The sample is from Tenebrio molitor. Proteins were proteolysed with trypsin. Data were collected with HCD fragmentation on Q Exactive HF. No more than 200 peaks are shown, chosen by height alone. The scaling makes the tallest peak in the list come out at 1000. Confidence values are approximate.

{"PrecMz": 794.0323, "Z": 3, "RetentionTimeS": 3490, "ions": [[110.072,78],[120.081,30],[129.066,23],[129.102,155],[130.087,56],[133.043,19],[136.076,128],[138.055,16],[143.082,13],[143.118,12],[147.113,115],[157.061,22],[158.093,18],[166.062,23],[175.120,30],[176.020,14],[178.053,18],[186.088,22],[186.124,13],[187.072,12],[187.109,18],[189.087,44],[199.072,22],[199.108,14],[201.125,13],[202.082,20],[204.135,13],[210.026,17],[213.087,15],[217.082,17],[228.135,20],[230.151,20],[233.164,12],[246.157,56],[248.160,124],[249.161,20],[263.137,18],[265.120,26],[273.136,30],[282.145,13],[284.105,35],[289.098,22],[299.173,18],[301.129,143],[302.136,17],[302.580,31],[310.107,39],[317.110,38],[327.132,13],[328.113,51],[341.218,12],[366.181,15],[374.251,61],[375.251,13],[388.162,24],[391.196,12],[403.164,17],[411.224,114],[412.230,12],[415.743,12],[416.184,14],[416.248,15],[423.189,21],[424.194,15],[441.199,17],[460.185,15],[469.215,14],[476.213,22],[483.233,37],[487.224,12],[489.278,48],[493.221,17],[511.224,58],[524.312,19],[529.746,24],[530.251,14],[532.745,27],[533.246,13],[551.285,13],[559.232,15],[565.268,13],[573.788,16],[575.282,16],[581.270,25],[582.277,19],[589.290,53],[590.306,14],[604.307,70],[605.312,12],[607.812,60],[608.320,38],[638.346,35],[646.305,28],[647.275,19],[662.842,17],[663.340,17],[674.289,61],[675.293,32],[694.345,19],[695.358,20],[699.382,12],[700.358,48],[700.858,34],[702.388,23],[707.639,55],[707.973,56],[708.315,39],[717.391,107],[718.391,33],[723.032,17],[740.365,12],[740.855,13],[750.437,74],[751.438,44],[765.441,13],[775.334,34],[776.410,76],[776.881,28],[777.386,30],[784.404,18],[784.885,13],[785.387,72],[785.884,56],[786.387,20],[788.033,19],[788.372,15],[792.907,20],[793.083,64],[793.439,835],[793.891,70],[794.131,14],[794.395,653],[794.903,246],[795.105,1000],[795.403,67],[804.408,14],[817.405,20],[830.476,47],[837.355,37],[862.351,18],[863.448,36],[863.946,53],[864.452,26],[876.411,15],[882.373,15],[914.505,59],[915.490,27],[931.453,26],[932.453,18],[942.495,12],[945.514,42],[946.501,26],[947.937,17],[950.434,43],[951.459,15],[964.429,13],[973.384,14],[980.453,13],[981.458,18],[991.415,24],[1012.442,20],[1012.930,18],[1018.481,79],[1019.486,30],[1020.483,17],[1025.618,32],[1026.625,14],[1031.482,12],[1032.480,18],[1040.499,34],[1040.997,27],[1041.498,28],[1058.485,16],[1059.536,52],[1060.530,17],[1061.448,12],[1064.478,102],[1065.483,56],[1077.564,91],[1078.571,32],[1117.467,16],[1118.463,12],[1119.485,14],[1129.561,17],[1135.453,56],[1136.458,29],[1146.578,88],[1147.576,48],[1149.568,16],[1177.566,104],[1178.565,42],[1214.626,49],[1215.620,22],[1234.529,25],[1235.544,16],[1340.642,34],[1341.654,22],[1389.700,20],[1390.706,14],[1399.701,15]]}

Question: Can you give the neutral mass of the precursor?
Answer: With 1.00728 as the proton mass, (m/z − 1.00728) × 3 = 2379.075 Da.

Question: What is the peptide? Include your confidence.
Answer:
#1 YHSVC[Carbamidomethyl]QSESGVSNDILDDARK - 0.99

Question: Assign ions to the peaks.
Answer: y1-H2O 129.102, b2 301.129, immonium Y 136.076, y1 147.113, y6 717.391, y10 1146.578, immonium H 110.072, y5 604.307, y3 374.251, y1-NH3 130.087, b10 1135.453, y9 1059.536, y10 iso1 1147.576, y4 489.278, y6-NH3 700.358, y7 830.476, y8 945.514, int. SND 317.110, b6 775.334, y19^2 1040.499, y6 iso1 718.391, a2 273.136, b10 iso1 1136.458, y19^2 iso2 1041.498, y19^2 iso1 1040.997, b11 1234.529, b8 991.415, b3 388.162, y13 1389.700, y13^2 695.358, immonium C(cam) 133.043, b5 647.275, precursor-H2O^3 788.033, b7 862.351, y10-NH3 1129.561, y10^2 573.788, precursor-H2O^3 iso1 788.372, b10-H2O^2 559.232, b4-H2O 469.215, b8-H2O 973.384, y13 iso1 1390.706, y3 iso1 375.251, y10-NH3^2 565.268, y19-H2O^2 1031.482, b4 487.224, y7^2 415.743, y6-H2O 699.382, y5 iso1 605.312
Probably mixed in: STGQHYYLNIYTK, 2+, precursor 794.40. Ions: b2 189.087, y2 248.160, y3 411.224, b5 511.224, y4 524.312, b6 674.289, y6 751.438, b7 837.355, y7 914.505, b8 950.434, b9 1064.478, y8 1077.564, b10 1177.566, y9 1214.626, y11 1399.701